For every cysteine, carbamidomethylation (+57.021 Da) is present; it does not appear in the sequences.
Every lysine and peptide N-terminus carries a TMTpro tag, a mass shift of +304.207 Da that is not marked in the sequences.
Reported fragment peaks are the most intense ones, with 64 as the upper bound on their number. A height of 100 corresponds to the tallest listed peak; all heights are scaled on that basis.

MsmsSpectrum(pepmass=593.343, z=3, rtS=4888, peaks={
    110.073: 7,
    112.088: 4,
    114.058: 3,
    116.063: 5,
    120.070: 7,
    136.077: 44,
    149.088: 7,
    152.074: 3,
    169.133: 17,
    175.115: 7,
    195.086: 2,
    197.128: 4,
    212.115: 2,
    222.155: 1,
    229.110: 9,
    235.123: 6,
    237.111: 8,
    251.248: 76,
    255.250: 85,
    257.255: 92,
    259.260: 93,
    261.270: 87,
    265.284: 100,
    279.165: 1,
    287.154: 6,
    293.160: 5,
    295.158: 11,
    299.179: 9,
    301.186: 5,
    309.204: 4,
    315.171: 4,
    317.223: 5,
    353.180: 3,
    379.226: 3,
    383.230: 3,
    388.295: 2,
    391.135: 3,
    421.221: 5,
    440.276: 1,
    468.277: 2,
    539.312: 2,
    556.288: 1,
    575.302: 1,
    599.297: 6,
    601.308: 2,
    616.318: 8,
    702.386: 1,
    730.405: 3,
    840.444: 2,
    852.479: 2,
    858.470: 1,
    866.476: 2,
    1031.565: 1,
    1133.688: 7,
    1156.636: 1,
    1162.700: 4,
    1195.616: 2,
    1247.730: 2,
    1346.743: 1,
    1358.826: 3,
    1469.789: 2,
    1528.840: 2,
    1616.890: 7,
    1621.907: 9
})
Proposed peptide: YVYKPVMNR
Estimated confidence: 0.90
Chemical formula: C70[13C]14H134N16[15N]4O19S
Monoisotopic mass: 1777.0206 Da
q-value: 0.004
Matched peaks:
immonium Y	136.077
y1	175.115
a1	440.276
b1	468.277
y5-NH3	599.297
y5	616.318
b3	730.405
b4	1162.700
b6	1358.826

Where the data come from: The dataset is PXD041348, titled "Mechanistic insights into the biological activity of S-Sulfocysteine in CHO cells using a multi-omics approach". The sample was taken from Cricetulus griseus. Recorded for this sample: run type: fraction series; strain: CHO-K1 GS; material: cells; extract: tryptic peptides, high pH reversed-phase fraction; fraction: fraction 4. Digestion enzyme: trypsin. The instrument used was timsTOF Pro.